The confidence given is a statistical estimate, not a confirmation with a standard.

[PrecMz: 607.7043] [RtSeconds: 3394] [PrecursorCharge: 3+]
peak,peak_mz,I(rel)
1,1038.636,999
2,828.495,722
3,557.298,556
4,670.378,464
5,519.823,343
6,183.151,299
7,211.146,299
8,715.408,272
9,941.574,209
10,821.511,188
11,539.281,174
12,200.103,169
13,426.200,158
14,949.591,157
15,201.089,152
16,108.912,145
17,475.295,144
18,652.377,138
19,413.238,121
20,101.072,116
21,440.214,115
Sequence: ISAVADLLPILERIVQA
Certainty: probable
Modifications: none; Formula: C83H145N21O24; Calculated mass: 1820.0771 Da; Share of listed intensity explained: 85%; Cleavages seen: 6 of 16; Peptide ends: one end was not made by the enzyme; Order not fixed by the main ion series: I1-D6, E12-A17
Labelled peaks: 715.408 is y6 | 828.495 is y7 | 941.574 is y8 | 1038.636 is y9 | 519.823 is y9²⁺ | 557.298 is b6 | 670.378 is b7 | 200.103 is y2-H2O | 201.089 is y2-NH3 | 413.238 is y4-NH3 | 539.281 is b6-H2O | 652.377 is b7-H2O | 183.151 is internal LP-CO | 211.146 is internal LP | 101.072 is imm Q

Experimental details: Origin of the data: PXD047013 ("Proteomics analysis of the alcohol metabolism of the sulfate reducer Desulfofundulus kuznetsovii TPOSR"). The sample analysed here came from Desulfofundulus sp. TPOSR. Experimental condition: strain: TPOSR (DSM 110707); genome: GCF_011393055.1; material: cells; time: mid-exponential phase. Proteolytic enzyme: trypsin. Acquisition details: instrument Orbitrap Exploris 480, fragmentation HCD.